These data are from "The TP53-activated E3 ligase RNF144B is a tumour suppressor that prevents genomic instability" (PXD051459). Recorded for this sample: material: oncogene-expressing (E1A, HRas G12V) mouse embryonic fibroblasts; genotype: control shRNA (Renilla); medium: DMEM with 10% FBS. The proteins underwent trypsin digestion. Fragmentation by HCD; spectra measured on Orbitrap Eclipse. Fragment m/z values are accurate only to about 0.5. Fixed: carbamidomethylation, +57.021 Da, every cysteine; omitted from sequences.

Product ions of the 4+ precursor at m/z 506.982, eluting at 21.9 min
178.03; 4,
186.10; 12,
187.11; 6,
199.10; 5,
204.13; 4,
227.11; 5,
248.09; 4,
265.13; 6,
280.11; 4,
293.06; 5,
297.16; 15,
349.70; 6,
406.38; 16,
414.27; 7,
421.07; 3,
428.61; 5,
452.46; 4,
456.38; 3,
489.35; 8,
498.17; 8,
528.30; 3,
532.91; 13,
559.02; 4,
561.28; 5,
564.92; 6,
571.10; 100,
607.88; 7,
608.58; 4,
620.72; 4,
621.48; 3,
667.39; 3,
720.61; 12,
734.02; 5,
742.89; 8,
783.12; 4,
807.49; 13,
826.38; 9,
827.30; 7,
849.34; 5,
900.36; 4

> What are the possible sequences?
EGQPEEDGKEDLHEEVGK (0.99)

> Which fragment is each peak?
186.10,y2-H2O
204.13,y2
297.16,b3-H2O
406.38,y7^2+
528.30,y9^2+
532.91,y14-H2O^3+ or y14-NH3^3+
561.28,y5
571.10,y15^3+
620.72,y11^2+
742.89,y13^2+
807.49,y14^2+

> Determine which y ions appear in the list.
y2, y5, y7, y9, y11, y13, y14 and y15.

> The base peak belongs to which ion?
Peak at m/z 571.10, assigned y15^3+: the last 15 residues (PEEDGKEDLHEEVGK), charge 3+.

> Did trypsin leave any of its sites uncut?
Total missed: 1 (after K9).